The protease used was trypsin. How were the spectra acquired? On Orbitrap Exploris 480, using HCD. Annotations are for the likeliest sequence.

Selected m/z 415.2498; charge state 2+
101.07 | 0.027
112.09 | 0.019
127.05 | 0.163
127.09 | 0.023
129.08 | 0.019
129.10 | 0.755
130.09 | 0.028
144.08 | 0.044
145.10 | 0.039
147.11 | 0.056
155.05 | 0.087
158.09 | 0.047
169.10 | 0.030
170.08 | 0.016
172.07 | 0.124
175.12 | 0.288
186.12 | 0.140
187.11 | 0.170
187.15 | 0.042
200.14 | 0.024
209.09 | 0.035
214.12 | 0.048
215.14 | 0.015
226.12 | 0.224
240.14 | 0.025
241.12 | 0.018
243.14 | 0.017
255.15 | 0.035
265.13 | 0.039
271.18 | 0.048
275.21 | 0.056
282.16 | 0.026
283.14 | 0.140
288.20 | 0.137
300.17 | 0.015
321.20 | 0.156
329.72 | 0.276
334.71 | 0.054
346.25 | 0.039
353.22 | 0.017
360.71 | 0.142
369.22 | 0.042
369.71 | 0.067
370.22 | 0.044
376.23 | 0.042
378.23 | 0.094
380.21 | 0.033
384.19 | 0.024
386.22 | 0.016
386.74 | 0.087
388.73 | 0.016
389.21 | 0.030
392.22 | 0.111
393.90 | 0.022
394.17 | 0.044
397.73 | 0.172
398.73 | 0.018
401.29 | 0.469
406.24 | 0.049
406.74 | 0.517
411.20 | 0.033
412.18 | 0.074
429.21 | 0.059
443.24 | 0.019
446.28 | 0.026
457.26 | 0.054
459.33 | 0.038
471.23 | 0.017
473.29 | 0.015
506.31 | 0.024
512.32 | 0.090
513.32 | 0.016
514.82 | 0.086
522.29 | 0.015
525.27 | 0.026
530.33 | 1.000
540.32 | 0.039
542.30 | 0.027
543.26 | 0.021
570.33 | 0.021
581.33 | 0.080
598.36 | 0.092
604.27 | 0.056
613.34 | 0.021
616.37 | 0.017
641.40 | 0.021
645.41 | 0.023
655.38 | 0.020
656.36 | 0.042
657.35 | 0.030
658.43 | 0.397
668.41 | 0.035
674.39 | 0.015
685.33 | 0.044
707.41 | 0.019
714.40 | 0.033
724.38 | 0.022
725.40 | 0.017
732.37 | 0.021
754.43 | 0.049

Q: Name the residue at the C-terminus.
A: Arginine, R.

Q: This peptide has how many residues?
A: A total of 7 residues.

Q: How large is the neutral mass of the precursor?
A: (m/z − 1.00728) × 2 = 828.485 Da.

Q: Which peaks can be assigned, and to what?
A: y(1) (175.12); y(2) (288.20); y(3) (401.29); y(4) (530.33); y(5) (658.43); y(5)^2 (329.72); y(6)^2 (386.74); b(2) (172.07); b(3) (300.17); b(4) (429.21); b(5) (542.30); b(6) (655.38); y(1)-NH3 (158.09); y(2)-NH3 (271.18); y(4)-H2O (512.32); y(5)-NH3 (641.40); y(5)-NH3^2 (321.20); y(6)-NH3^2 (378.23); b(2)-NH3 (155.05); b(3)-H2O (282.16); b(3)-NH3 (283.14); b(4)-H2O (411.20); b(4)-NH3 (412.18); b(5)-NH3 (525.27); a(2) (144.08); precursor-H2O^2 (406.24); precursor-NH3^2 (406.74); Imm-R-NH3 (112.09)

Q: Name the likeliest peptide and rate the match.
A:
1. GNKEILR: 0.99

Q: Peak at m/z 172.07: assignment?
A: For m/z 172.07, the assignment is b(2): the first 2 residues (GN), charge 1+.

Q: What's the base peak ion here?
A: Ion: y(4). m/z: 530.33. Corresponds to the last 4 residues (EILR), charge 1+.

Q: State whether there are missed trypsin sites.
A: Yes, 1; the enzyme did not cut after K3.

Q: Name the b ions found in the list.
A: b2, b3, b4, b5 and b6.